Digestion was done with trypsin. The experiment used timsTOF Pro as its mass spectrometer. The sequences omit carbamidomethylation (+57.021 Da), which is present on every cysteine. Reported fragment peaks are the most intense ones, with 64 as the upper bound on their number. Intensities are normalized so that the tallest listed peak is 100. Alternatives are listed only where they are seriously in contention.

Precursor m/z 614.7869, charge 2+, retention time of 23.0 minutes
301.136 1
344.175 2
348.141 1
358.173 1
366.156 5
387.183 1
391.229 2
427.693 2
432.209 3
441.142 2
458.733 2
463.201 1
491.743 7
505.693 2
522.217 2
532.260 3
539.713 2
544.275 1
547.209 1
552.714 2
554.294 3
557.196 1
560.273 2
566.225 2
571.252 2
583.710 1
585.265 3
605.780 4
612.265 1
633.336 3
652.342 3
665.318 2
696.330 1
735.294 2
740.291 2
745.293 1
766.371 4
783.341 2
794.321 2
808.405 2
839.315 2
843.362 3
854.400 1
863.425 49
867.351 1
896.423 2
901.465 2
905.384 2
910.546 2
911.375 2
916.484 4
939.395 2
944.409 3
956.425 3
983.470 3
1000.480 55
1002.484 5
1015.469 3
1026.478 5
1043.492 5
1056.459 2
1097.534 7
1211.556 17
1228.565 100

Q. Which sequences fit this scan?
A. MPHPDTDFLR, very strong, 98%

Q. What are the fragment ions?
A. 1000.480 y8; 863.425 y7; 1097.534 y9; 491.743 y8-H2O^2+; 366.156 b3; 605.780 parent-H2O^2+; 766.371 y6; 432.209 y7^2+; 633.336 y5-H2O; 794.321 b7

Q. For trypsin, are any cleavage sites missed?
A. No missed cleavages.

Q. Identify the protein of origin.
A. Stress response protein NST1 (PDIGIT_LOCUS13417, A0A9W4USC9), residues 300 to 309.

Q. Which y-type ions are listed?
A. y6, y7, y8 and y9.